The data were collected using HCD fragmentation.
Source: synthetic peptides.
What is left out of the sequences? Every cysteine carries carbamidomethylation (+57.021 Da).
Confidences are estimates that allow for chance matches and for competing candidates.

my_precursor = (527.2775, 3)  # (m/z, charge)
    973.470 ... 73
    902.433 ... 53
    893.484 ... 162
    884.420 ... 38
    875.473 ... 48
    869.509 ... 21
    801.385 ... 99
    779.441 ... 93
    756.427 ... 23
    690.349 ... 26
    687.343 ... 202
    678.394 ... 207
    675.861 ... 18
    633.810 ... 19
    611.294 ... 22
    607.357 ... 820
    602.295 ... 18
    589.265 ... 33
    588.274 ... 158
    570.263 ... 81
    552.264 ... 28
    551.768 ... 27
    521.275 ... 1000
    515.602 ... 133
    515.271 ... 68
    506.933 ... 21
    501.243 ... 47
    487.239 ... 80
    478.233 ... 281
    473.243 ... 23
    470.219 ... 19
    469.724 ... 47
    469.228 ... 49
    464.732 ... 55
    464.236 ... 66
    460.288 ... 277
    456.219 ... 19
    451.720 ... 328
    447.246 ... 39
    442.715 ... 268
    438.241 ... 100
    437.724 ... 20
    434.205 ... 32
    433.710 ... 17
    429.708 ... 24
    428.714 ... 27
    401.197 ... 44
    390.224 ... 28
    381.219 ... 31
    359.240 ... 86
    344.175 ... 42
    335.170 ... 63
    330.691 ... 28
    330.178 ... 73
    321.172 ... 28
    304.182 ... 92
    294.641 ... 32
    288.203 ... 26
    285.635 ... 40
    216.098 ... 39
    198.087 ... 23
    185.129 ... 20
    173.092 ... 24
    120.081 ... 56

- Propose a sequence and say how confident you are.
  DRTQSVNTAFTALR
Conf.: firm, 99%
Also possible: nothing close

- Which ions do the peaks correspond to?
  y2 288.203, y3 359.240, y4 460.288, y5 607.357, y5^2 304.182, y6 678.394, y7 779.441, y7^2 390.224, y8 893.484, y8^2 447.246, b4 501.243, b5 588.274, b5^2 294.641, b6 687.343, b6^2 344.175, b7 801.385, b7^2 401.197, b8 902.433, b8^2 451.720, b9 973.470, b9^2 487.239, b11^2 611.294, y6-H2O^2 330.691, y7-H2O^2 381.219, y8-H2O 875.473, y8-H2O^2 438.241, b5-H2O 570.263, b5-H2O^2 285.635, b6-H2O^2 335.170, b8-H2O 884.420, b8-H2O^2 442.715, b9-H2O^2 478.233, b10-H2O^2 551.768, b10-NH3^2 552.264, b11-H2O^2 602.295, a4 473.243, p-H2O^3 521.275, int TA 173.092, int AL 185.129, int QS-H2O 198.087, int QS 216.098, int NTAF 434.205, imm F 120.081

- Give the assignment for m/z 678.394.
  Identity of m/z 678.394: y6 - the last 6 residues (AFTALR), charge 1+.

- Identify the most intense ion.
  Peak m/z 521.275 -> p-H2O^3: the whole peptide after loss of water.